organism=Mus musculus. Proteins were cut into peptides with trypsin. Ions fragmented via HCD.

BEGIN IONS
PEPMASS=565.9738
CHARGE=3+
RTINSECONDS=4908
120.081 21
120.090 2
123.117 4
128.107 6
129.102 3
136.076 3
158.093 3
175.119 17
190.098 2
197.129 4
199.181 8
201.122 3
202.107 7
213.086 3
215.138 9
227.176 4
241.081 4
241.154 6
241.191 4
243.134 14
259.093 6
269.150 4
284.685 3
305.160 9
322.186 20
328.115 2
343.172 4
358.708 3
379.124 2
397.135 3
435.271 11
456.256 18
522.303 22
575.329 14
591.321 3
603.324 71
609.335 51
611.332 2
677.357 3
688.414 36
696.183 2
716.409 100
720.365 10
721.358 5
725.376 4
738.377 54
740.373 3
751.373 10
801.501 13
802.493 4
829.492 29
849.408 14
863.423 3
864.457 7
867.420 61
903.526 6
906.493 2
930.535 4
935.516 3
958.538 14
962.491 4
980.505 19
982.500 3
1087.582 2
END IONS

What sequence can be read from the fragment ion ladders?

The precursor ion at m/z 565.9738 carries charge 3+, so its neutral mass is 1694.900 Da.

We read the y series from the C-terminus, starting from water plus a proton (19.018):
y1 175.119: +156.101 = R
y2 322.186: +147.067 = F
y3 435.271: +113.085 = L/I
y4 522.303: +87.032 = S
y5 609.335: +87.032 = S
y6 738.377: +129.042 = E
y7 867.420: +129.043 = E
y8 980.505: +113.085 = L/I
From the final y ion to the whole peptide (MH+): 715.40 = unidentified residues

b series, read from the N-terminus, starting from a proton (1.007):
b? 343.172: +342.165 = tentatively R + W, order unknown
b? 456.256: +113.084 = L/I
b? 603.324: +147.068 = F
b? 716.409: +113.085 = L/I
b? 829.492: +113.083 = L/I
b? 958.538: +129.046 = E
b? 1087.582: +129.044 = E

The steps fix <342.165>LFLLEESSLFR, where a mass stands for residues that they leave open. Each L may be isoleucine.

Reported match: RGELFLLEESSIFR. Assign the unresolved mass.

342.165 Da is RGE, whose residues add up to 342.165.
Peptide mass: 1694.899 Da (calculated).

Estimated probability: 99%
Matched peaks: Imm-F = 120.081, y1-NH3 = 158.093, y1 = 175.119, int LL-CO = 199.181, int SI = 201.122, int EL-CO = 215.138, int LL = 227.176, int EE-H2O = 241.081, int EL = 243.134, int EE = 259.093, y2-NH3 = 305.160, y2 = 322.186, b3 = 343.172, b6^2+ = 358.708, y3 = 435.271, b4 = 456.256, y4 = 522.303, a5 = 575.329, y5-H2O = 591.321, b5 = 603.324, y5 = 609.335, a6 = 688.414, b6 = 716.409, y6-H2O = 720.365, y6 = 738.377, a7 = 801.501, b7 = 829.492, y7-H2O = 849.408, y7 = 867.420, a8 = 930.535, b8 = 958.538, y8-H2O = 962.491, y8 = 980.505, b9 = 1087.582